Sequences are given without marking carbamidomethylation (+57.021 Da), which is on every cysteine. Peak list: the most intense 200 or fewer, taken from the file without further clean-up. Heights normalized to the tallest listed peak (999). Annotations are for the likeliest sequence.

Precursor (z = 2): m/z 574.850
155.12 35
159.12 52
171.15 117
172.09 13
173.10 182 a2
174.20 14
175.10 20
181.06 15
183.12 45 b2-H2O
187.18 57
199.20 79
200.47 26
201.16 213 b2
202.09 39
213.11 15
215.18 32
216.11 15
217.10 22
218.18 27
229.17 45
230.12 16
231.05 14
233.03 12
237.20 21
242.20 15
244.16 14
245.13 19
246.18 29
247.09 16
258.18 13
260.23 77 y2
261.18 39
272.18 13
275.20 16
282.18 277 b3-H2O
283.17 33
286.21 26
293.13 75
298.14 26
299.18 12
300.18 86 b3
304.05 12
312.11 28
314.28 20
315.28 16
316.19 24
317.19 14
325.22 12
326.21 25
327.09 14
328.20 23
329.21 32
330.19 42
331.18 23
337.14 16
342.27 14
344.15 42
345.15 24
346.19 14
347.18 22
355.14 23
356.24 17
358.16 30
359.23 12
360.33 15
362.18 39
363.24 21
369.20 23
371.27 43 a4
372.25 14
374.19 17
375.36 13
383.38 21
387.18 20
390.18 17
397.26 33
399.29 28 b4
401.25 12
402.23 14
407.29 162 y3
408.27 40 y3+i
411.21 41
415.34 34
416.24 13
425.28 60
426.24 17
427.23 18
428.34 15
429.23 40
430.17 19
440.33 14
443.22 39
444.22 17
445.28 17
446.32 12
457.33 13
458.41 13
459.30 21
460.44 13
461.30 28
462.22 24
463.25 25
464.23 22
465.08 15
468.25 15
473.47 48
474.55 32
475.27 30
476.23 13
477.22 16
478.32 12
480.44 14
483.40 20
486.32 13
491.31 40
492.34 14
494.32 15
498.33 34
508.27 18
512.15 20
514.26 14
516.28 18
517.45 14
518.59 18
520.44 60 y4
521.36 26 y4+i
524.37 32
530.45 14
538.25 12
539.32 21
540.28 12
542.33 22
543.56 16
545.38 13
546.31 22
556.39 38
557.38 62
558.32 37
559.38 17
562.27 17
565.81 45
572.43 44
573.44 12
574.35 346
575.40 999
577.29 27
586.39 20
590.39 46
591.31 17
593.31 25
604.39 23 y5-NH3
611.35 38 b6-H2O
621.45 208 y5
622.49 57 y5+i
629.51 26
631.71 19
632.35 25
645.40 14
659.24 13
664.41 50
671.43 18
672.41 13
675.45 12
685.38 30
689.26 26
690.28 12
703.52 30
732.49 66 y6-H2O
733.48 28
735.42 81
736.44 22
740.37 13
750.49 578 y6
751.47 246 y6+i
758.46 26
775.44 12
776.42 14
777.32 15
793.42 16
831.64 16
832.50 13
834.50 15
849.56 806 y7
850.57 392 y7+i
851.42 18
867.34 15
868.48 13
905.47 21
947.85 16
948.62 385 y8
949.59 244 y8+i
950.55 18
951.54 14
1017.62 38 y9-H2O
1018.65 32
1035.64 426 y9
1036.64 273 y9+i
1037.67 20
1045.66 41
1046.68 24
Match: LSVVETIFLK [99%]
Elemental formula: C55H93N11O15
Calculated mass: 1147.6853 Da
Share of listed intensity explained: 48%
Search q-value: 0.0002
Neutral mass: 1147.685 Da
Order not fixed by the main ion series: L9-K10

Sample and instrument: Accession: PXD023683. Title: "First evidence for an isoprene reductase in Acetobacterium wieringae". The sample: organism: enrichment culture (Acetobacterium wieringae and Comamonas sp.); material: cells; medium: H2/bicarbonate minimal medium; treatment: isoprene; time: 10 days. Proteolysis was carried out with trypsin. These are HCD spectra acquired on Orbitrap Fusion Lumos. The fragment scans are low resolution (about ±0.5 m/z).